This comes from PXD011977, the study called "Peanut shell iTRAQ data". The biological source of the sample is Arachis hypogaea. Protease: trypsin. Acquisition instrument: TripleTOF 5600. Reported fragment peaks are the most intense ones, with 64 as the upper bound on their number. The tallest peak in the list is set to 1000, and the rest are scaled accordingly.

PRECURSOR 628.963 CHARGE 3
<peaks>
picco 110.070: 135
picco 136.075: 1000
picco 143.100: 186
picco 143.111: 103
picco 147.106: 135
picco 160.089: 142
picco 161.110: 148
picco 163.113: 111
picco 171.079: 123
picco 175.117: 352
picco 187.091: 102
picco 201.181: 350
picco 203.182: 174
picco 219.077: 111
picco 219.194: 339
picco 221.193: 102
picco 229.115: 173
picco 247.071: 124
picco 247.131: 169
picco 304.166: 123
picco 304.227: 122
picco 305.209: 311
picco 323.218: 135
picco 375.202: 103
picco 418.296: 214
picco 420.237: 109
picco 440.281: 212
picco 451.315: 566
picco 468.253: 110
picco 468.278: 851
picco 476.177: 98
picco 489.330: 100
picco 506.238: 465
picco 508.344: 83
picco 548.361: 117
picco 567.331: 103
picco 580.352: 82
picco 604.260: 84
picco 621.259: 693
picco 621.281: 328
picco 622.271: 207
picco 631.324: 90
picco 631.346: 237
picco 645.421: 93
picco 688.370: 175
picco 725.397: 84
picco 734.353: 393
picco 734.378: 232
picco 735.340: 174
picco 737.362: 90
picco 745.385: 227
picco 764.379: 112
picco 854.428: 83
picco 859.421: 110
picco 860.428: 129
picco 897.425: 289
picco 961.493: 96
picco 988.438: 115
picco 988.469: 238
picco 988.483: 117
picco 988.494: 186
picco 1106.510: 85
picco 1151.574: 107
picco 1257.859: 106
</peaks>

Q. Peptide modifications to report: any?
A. Yes. Reportable: an iTRAQ 8-plex tag on the N-terminus.

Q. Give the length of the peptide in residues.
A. It contains 13 residues.

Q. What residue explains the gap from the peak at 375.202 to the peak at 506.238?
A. Peak-to-peak difference 131.036; matches methionine (M), residue mass 131.040.

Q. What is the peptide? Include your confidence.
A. (+304.21)-YYGGNEYIDMAER
Reliability: almost certain, 99%

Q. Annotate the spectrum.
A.
136.075	imm(Y)
175.117	y1+
304.166	y2+
375.202	y3+
440.281	a1+
468.278	b1+
506.238	y4+
621.259	y5+
631.346	b2+
688.370	b3+
734.353	y6+
745.385	b4+
859.421	b5+
897.425	y7+
988.469	b6+

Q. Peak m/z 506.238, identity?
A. At m/z 506.238: y4+, corresponding to the last 4 residues (MAER), charge 1+.

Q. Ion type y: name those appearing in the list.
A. y1, y2, y3, y4, y5, y6 and y7.